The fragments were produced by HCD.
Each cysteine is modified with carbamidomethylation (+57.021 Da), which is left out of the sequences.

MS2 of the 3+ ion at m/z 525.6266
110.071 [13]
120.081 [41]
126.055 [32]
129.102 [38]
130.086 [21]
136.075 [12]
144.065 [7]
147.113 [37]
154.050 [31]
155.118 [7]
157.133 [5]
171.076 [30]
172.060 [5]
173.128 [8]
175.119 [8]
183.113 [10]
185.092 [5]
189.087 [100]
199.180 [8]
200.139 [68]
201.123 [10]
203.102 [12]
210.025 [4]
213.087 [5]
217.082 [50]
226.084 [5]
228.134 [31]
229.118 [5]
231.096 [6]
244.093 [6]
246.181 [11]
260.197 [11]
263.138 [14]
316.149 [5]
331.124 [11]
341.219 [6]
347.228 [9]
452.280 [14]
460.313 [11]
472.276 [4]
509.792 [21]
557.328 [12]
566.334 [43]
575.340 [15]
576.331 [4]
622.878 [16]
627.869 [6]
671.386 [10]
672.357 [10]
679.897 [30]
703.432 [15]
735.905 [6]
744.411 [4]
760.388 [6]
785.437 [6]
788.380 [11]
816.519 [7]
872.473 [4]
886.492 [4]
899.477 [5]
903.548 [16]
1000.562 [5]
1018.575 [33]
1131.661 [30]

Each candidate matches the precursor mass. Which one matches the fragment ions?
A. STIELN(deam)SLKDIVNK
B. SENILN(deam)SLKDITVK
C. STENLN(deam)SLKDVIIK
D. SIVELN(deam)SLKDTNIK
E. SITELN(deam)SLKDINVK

Option B. b and y ions matched in the spectrum: 3 for A, 17 for B, 4 for C, 4 for D and 4 for E.

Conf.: very strong, 99%
Annotated peaks: 147.113 y1 +K, 246.181 y2 +V, 347.228 y3 +T, 460.313 y4 +I, 575.340 y5 +D, 703.432 y6 +K, 816.519 y7 +L, 903.548 y8 +S, 452.280 y8++, 1018.575 y9 +N(deam), 509.792 y9++, 1131.661 y10 +L, 566.334 y10++, 622.878 y11++ +I, 679.897 y12++ +N, 217.082 b2 +SE, 331.124 b3 +N, 129.102 y1-H2O, 130.086 y1-NH3, 557.328 y5-H2O, 1000.562 y9-H2O, 671.386 y12-NH3++, 735.905 y13-NH3++, 189.087 a2, 173.128 SL-CO internal, 183.113 SL-H2O internal, 200.139 NI-CO internal, 201.123 SL internal, 226.084 EN-H2O internal, 228.134 NI internal, 229.118 LN(deam) internal, 244.093 EN internal, 316.149 LN(deam)S internal, 341.219 NIL internal